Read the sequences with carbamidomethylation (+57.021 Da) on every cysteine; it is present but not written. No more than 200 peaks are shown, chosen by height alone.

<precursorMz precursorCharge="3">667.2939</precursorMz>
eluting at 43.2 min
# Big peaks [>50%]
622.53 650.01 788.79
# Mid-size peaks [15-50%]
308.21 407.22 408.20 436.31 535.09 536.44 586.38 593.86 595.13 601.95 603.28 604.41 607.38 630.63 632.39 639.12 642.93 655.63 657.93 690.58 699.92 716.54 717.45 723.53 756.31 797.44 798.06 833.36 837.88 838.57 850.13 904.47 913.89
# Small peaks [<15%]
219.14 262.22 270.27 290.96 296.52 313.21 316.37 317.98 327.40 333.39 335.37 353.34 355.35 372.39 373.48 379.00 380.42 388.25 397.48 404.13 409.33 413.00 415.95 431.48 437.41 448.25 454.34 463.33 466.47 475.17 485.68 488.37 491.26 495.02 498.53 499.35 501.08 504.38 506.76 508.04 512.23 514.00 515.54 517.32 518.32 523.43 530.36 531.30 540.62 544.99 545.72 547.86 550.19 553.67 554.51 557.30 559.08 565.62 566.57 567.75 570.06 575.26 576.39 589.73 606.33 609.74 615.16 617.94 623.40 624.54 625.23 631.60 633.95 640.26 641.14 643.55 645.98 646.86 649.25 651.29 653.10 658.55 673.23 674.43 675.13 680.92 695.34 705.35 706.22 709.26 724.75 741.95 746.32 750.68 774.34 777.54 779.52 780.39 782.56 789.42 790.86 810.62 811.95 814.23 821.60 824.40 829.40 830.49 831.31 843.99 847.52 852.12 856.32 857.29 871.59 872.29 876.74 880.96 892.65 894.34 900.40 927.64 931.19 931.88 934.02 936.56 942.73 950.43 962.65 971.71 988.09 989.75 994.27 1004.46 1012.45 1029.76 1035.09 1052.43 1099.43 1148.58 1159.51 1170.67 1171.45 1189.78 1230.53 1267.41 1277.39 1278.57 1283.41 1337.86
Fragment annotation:
622.53 y5
436.31 y3
642.93 y11(2+)
797.44 y14(2+)
407.22 b3
723.53 y6
603.28 b5
716.54 b6
833.36 b15(2+)
630.63 b11-18(2+)
308.21 b2
830.49 b7
495.02 b9(2+)
335.37 y2
1148.58 b10
831.31 b7 iso1
437.41 y3 iso1
1012.45 y8
623.40 y5 iso1
504.38 b4
1170.67 y10
Proposed sequence: FCVPVLNTGCETGETCR, high
Molecular formula: C81H130N24O29S3; Bonds covered: 12 of 16; Observed mass: 1998.860 Da; Stretches of unproven order: F1-C2, T8-G9, G13-E14, C16-R17

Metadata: The sample under study is from Verticillium longisporum. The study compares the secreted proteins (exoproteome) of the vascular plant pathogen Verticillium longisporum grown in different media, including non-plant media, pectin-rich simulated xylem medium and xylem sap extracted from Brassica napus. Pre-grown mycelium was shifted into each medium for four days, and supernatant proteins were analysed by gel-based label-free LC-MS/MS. Protein digestion was performed with trypsin. MS instrument: LTQ Orbitrap Velos | fragmentation: CID. Fragment tolerance: 0.5 m/z.